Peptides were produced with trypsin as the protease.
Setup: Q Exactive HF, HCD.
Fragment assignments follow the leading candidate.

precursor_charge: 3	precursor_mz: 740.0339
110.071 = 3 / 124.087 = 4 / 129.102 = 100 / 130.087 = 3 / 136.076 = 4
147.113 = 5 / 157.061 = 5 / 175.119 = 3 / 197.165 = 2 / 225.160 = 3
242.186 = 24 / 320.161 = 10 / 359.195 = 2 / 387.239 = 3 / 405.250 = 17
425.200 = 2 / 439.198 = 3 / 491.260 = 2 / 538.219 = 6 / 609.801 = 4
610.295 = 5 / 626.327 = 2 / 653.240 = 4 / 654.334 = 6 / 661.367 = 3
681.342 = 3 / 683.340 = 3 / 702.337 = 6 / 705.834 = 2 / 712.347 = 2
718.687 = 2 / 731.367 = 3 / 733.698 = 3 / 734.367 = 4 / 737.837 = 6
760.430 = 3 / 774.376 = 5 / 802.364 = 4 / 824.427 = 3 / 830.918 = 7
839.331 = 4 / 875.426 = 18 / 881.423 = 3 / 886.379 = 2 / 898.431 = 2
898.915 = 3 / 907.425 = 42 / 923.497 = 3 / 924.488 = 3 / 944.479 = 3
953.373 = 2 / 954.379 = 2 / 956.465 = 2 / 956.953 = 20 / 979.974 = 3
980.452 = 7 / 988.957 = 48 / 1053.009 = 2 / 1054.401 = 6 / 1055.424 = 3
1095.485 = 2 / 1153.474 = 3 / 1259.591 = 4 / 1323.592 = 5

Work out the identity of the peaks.
147.113  y1 +K
538.219  y4 +DM(+15.99)E
653.240  y5 +D
839.331  y6 +W
953.373  y7 +N
737.837  y12(2+)
802.364  y13(2+) +E
907.425  y15(2+) +PI
988.957  y16(2+) +Y
1053.009  y17(2+) +K
702.337  y17(3+)
242.186  b2 +LK
405.250  b3 +Y
129.102  y1-H2O
130.087  y1-NH3
359.195  y3-CH4SO
705.834  y12-CH4SO(2+)
875.426  y15-CH4SO(2+)
898.431  y15-H2O(2+)
898.915  y15-NH3(2+)
956.953  y16-CH4SO(2+)
980.452  y16-NH3(2+)
225.160  b2-NH3
387.239  b3-H2O
734.367  precursor-NH3(3+)
110.071  imm. H
136.076  imm. Y
954.379  y7 13C

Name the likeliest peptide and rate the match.
LKYPIEHGIITNWDDM(+15.99)EK
Assignment confidence: 99%
Close rivals: nothing close